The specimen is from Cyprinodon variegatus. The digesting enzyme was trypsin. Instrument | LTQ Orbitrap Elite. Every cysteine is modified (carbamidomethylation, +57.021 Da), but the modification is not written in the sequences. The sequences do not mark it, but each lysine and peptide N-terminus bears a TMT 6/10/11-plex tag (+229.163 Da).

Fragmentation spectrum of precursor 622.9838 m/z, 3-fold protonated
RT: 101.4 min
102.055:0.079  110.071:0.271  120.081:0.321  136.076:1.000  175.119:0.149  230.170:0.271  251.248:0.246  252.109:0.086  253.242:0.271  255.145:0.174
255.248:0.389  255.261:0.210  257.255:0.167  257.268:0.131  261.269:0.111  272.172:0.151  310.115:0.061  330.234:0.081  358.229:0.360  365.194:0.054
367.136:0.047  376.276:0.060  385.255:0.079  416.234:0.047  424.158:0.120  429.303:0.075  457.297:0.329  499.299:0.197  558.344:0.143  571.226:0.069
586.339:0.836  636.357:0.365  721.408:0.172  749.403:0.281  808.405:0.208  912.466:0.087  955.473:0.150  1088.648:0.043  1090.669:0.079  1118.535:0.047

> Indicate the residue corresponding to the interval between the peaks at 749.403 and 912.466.
Here the gap is 163.063, a match for tyrosine (Y) with its residue mass of 163.063.

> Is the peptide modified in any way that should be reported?
None to report.

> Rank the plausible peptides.
1. QVEYYFGDHNLPR | 99%

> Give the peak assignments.
175.119 = y1 | 272.172 = y2 | 385.255 = y3 | 499.299 = y4 | 636.357 = y5 | 808.405 = y7 | 955.473 = y8 | 1118.535 = y9 | 358.229 = b1 | 457.297 = b2 | 586.339 = b3 | 749.403 = b4 | 912.466 = b5 | 255.145 = y2-NH3 | 330.234 = a1 | 429.303 = a2 | 558.344 = a3 | 721.408 = a4 | 252.109 = internal HN | 310.115 = internal GDH | 365.194 = internal HNL | 367.136 = internal DHN | 424.158 = internal GDHN | 102.055 = imm(E) | 110.071 = imm(H) | 120.081 = imm(F) | 136.076 = imm(Y) | 230.170 = tag ion